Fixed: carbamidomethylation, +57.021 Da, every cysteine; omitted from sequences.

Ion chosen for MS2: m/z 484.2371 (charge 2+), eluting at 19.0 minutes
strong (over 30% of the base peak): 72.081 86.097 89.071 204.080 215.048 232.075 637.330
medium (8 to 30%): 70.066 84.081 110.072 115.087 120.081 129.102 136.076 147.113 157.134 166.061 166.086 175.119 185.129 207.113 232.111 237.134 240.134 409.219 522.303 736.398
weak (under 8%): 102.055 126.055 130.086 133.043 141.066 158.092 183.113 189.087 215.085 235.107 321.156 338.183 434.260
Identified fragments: 72.081: imm(V), 86.097: imm(L/I), 133.043: imm(C(cam)), 136.076: imm(Y), 157.134: int. IA-CO, 158.092: y1-NH3, 175.119: y1, 185.129: int. IA, 204.080: a2, 207.113: int. AY-CO, 232.075: b2, 235.107: int. AY, 321.156: y2-NH3, 338.183: y2, 409.219: y3, 522.303: y4, 637.330: y5, 736.398: y6
Top hit: ACVDIAYR
Est. probability: 99%
Competing matches: n/a
Modified residues: only the fixed ones | Formula: C41H66N12O13S | Mass error: +0.4 ppm | Bond coverage: 6 of 7 | Organism: Aliivibrio salmonicida | Observed mass: 966.460 Da | Residues whose order the peaks leave open: A1-C2

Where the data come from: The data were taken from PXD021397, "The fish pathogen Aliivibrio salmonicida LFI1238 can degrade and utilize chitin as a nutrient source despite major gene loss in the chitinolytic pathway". Biological source: Aliivibrio salmonicida LFI1238. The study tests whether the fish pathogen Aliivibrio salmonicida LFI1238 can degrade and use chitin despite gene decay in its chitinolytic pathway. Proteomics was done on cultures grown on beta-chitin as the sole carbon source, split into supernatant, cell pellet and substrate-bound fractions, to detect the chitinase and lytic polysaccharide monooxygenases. Sample conditions: strain: LFI1238; medium: minimal medium with 1% beta-chitin as sole carbon source; time: mid-exponential phase. The proteins underwent trypsin digestion. Instrument used: Q Exactive. Fragmentation used: HCD.